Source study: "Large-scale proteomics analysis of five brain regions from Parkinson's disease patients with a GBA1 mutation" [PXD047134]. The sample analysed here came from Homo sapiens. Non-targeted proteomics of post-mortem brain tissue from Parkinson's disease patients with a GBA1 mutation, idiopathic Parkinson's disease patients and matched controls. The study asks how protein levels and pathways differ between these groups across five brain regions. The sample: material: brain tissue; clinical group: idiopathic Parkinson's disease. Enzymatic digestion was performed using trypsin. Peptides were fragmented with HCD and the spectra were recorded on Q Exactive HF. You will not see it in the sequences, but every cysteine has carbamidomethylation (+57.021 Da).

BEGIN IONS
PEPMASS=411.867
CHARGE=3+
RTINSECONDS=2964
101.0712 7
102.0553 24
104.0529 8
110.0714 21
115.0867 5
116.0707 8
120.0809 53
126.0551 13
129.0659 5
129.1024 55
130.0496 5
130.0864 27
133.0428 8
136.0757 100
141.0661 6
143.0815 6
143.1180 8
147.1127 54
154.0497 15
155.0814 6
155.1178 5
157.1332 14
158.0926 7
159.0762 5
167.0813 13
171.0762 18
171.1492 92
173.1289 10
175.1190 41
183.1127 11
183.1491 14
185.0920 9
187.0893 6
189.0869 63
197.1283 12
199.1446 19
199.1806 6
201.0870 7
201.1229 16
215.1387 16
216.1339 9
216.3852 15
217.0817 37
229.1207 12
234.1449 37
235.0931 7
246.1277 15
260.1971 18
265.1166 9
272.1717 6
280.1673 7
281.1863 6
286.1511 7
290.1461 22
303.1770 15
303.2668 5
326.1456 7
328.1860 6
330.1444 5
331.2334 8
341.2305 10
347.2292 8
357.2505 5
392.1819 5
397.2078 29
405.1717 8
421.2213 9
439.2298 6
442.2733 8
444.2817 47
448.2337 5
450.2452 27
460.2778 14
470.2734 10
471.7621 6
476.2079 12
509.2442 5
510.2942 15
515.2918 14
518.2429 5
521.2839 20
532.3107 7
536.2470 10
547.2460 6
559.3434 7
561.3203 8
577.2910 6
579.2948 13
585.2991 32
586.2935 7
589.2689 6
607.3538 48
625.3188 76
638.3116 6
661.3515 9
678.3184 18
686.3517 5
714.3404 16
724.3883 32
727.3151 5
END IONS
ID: STHIFTAADDR (confident)
PTMs: none
Formula: C52H80N16O19
Monoisotopic mass: 1232.5786 Da
Taxon: Homo sapiens
Neutral mass: 1232.579 Da
Cleavage: one end was not made by the enzyme
Residues whose order the peaks leave open: S1-T2
Explained peaks: 175.1190 y1 +R | 290.1461 y2 +D | 405.1717 y3 +D | 476.2079 y4 +A | 547.2460 y5 +A | 189.0869 b2 +ST | 326.1456 b3 +H | 439.2298 b4 +I | 586.2935 b5 +F | 158.0926 y1-NH3 | 171.0762 b2-H2O | 421.2213 b4-H2O | 110.0714 imm H | 120.0809 imm F